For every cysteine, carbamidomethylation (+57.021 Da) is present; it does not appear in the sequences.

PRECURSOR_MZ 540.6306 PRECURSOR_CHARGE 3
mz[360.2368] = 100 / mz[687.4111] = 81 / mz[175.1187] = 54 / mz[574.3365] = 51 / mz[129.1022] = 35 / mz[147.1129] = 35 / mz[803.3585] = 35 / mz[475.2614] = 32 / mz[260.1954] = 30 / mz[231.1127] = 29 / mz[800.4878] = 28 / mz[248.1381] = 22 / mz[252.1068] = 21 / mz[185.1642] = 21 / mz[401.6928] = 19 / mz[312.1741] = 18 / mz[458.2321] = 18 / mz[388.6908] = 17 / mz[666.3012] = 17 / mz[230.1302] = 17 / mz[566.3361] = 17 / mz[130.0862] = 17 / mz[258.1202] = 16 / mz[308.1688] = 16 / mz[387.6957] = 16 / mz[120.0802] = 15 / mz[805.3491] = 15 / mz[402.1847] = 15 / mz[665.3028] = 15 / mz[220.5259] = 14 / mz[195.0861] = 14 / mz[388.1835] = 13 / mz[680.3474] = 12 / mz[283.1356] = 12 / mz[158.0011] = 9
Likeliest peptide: QFVNHGHILVDGKR
Certainty: highly likely
PTMs: none
Calculated monoisotopic mass: 1618.8692 Da
Source protein: Small ribosomal subunit protein uS4 (rpsD, P66565)
Residues: 113-126
Protein's organism: Streptococcus pneumoniae
Precursor neutral mass: 1618.870 Da
Stretches of unproven order: Q1-H7, G12-K13
Fragment assignments: F immonium = 120.08 | y1 = 175.12 | int. HG = 195.09 | a2 = 248.14 | int. NH = 252.11 | b2-H2O = 258.12 | int. GHI = 308.17 | y3 = 360.24 | b7-H2O²⁺ = 401.69 | b7-NH3²⁺ = 402.18 | y4-NH3 = 458.23 | y4 = 475.26 | y5 = 574.34 | b6-H2O = 665.30 | b6-NH3 = 666.30 | y6 = 687.41 | y7 = 800.49 | b7-NH3 = 803.36

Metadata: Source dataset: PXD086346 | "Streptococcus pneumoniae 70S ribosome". The sample was obtained from Streptococcus pneumoniae TIGR4. Sample conditions: strain: TIGR4; material: purified 70S ribosome; extract: in-gel trypsin digest, three gel slices. The proteins were cleaved with trypsin. Acquired on Q Exactive HF.